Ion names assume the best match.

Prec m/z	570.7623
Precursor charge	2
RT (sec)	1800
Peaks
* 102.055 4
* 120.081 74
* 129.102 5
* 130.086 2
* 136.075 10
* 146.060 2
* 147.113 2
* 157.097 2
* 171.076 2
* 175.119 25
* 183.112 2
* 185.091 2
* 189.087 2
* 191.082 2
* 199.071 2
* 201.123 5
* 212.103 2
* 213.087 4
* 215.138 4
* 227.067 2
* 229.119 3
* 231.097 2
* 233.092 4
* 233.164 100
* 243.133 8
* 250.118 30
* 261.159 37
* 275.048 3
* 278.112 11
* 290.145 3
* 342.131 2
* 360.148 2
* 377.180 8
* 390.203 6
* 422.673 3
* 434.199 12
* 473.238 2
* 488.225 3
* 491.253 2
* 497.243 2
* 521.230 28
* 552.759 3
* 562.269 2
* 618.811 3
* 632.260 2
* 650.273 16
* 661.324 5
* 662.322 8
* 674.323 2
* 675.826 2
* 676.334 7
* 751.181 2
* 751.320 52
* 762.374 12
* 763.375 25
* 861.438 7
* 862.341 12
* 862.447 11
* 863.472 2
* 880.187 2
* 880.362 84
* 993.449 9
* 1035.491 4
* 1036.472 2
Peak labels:
m/z 175.12: y1
m/z 290.15: y2
m/z 377.18: y3
m/z 434.20: y4
m/z 521.23: y5
m/z 650.27: y6
m/z 751.32: y7
m/z 880.36: y8
m/z 993.45: y9
m/z 261.16: b2
m/z 390.20: b3
m/z 491.25: b4
m/z 360.15: y3-NH3
m/z 632.26: y6-H2O
m/z 488.23: y9-H2O^2
m/z 473.24: b4-H2O
m/z 233.16: a2
m/z 213.09: int. ET-H2O
m/z 215.14: int. LE-CO
m/z 231.10: int. ET
m/z 243.13: int. LE
m/z 102.06: imm. E
m/z 120.08: imm. F
Peptide candidates:
1. FLETESGSDR (secure)
Chemical formula: C47H73N13O20
Precursor mass error: +0.5 ppm
Explained intensity: 69%
Observed mass: 1139.510 Da

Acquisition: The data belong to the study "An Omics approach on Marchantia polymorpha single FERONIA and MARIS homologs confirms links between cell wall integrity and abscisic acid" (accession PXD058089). Sampled organism(s): Marchantia polymorpha. Experimental condition: run type: fraction series; material: thallus with rhizoids; pooled conditions: Tak-1, Tak-2, Mpfer-1, Mpmri-1; extract: strong cation exchange fractionation; fraction: SCX fraction 5. Proteins were proteolysed with trypsin. Fragmentation by HCD; spectra measured on Q Exactive Plus.